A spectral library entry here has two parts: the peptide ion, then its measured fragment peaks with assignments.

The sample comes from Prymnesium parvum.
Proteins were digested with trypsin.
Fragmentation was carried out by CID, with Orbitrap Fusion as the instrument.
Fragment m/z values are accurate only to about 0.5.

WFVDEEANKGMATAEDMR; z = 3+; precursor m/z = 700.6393
234.16,68
244.12,147
289.12,240 <y2-NH3>
306.20,850 <y2>
307.14,65
317.08,52
334.17,391 <b2>
388.17,54
421.21,90 <y3>
433.22,170 <b3>
548.28,70 <b4>
550.23,447 <y4>
551.26,58
580.40,55
588.80,61 <b10(2+)>
610.36,53
612.23,67 <y11(2+)>
616.28,52
621.31,440 <y5>
622.32,53 <y5 M+1>
640.25,90
647.85,136 <y12(2+)>
654.26,102 <b11(2+)>
681.34,83
682.93,69
689.02,370
689.76,104 <b12(2+)>
691.85,115
712.34,56 <y13(2+)>
722.37,575 <y6>
723.36,67 <y6 M+1>
731.36,66 <b13-H2O(2+)>
731.96,65
740.36,114 <b13(2+)>
745.78,73
766.84,80 <b14-H2O(2+)>
767.28,54
775.83,65 <b14(2+)>
776.94,115 <y14(2+)>
793.43,463 <y7>
794.34,92 <y7 M+1>
806.31,68 <b6>
825.35,59 <y15-H2O(2+)>
834.43,454 <y15(2+)>
834.94,152
840.87,54
874.94,139 <y16-H2O(2+)>
875.39,74
883.91,1000 <y16(2+)>
884.43,449
888.91,98 <b16-H2O(2+)>
889.39,169
897.95,135 <b16(2+)>
898.44,71
924.43,63 <y8>
943.95,65
957.48,127 <y17(2+)>
957.99,62
963.44,82
964.50,55
981.36,73 <y9>
1159.59,117
1176.53,62 <b10>
1307.62,62 <b11>
Match probability: 0.99

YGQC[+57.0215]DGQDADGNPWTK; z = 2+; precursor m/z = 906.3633
349.17,132 <b3>
385.28,71
404.17,107
434.22,95 <y3>
464.03,42
491.36,41
503.24,45
509.34,65 <b4>
513.24,45 <y4-H2O>
531.29,1000 <y4>
532.30,252 <y4 M+1>
624.22,272 <b5>
645.25,137 <y5>
645.69,62
649.29,42
663.34,99 <b6-H2O>
683.91,41
702.40,552 <y6>
703.30,147 <y6 M+1>
758.15,48
787.81,57
792.25,57 <b7-NH3>
796.31,112 <y14(2+)>
809.25,168 <b7>
810.60,62
815.72,49
817.34,300 <y7>
818.47,67 <y7 M+1>
825.22,75
827.14,42
833.77,49
835.25,116
835.67,51
868.46,43
870.36,79 <y8-H2O>
879.53,46
888.50,588 <y8>
889.37,239 <y8 M+1>
897.34,153 <precursor-H2O(2+)>
897.90,221
898.36,57
924.37,120 <b8>
925.39,71 <b8 M+1>
995.27,47 <b9>
995.59,61
1003.50,354 <y9>
1004.46,230 <y9 M+1>
1110.42,305 <b10>
1110.82,45
1188.62,436 <y11>
1189.52,245 <y11 M+1>
1229.55,45
1246.51,71
1263.39,109 <b12-H2O>
1264.51,171 <b12-NH3>
1281.44,473 <b12>
1282.32,200 <b12 M+1>
1303.37,86
1303.68,114 <y12>
1304.57,103 <y12 M+1>
1446.54,42 <y13-NH3>
1463.68,176 <y13>
1464.59,177 <y13 M+1>
1665.67,44 <b15>
Match probability: 0.99

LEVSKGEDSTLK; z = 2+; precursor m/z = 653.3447
215.22,146 <a2>
216.11,172
243.17,519 <b2>
260.17,48 <y2>
315.12,48
342.16,88 <b3>
359.20,85
395.25,38
411.35,40 <b4-H2O>
417.24,44
429.30,127 <b4>
430.29,102
431.21,41
448.25,641 <y4>
449.32,102 <y4 M+1>
460.28,53
482.71,124 <y9(2+)>
483.30,56
532.34,680 <y10(2+)>
532.92,328
557.35,162 <b5>
563.32,156 <y5>
564.10,68
564.41,42
587.86,39
589.44,75
596.80,67 <y11(2+)>
597.24,76
604.53,49
607.73,40
608.14,64
616.55,42
621.11,85
631.80,41
632.23,53
635.37,173
635.88,86
636.31,78
644.34,310 <precursor-H2O(2+)>
644.88,310
692.51,83 <y6>
693.29,40
711.30,40
731.39,50 <y7-H2O>
743.44,85 <b7>
749.39,1000 <y7>
749.95,38
750.42,376
853.84,60
858.44,586 <b8>
859.50,185
877.46,236 <y8>
877.96,64
878.69,67
946.38,56
962.46,38
964.56,528 <y9>
965.53,260 <y9 M+1>
1046.56,87 <b10>
1063.57,294 <y10>
1063.91,50
1064.69,129
1159.58,150 <b11>
1160.55,61 <b11 M+1>
Match probability: 0.99